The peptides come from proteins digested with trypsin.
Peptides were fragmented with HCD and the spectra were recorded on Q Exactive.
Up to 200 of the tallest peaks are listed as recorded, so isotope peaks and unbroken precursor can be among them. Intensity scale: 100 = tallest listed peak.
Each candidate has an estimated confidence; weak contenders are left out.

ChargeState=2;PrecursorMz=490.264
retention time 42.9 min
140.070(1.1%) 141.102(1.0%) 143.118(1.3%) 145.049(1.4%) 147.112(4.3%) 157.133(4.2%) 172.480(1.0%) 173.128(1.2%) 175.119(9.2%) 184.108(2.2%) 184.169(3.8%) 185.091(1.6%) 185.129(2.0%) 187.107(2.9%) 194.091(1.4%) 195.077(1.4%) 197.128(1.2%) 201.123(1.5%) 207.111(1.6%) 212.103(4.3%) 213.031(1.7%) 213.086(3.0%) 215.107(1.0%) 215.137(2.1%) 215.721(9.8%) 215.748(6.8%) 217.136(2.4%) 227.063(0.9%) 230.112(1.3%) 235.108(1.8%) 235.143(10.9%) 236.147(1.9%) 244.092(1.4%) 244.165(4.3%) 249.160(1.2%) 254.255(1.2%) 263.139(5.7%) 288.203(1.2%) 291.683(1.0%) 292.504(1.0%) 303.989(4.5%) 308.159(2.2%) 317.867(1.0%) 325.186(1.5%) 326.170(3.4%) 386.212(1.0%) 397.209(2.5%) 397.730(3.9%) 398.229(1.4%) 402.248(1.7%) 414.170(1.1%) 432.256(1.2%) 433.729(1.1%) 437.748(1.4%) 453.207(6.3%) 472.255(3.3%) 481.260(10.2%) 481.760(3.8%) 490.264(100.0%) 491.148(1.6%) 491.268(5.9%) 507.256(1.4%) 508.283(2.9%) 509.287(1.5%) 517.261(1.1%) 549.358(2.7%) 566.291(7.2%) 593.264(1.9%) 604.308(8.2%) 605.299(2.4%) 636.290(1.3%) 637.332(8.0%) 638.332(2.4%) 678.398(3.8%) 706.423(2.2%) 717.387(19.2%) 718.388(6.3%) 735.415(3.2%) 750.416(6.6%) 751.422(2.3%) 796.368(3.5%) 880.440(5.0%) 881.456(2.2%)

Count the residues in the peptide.
8 residues.

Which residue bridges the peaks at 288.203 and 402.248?
The two peaks differ by 114.045; this matches asparagine (N), residue mass 114.043.

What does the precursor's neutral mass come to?
Multiplying (m/z − 1.00728) by 2 gives a neutral mass of 978.513 Da.

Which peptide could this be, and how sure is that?
VYLSDNIR [strong]

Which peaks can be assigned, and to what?
175.119	y1+ +R
288.203	y2+ +I
402.248	y3+ +N
604.308	y5+ +SD
717.387	y6+ +L
263.139	b2+ +VY
235.143	a2+
481.260	p-H2O++
490.264	p++
236.147	a2+ isotope
481.760	p-H2O++ isotope
718.388	y6+ isotope
Likely co-fragmented peptide: QTLAIYDR (2+, m/z 490.26): b2+ 230.112, y3+ 453.207, y4+ 566.291, y5+ 637.332, y6+ 750.416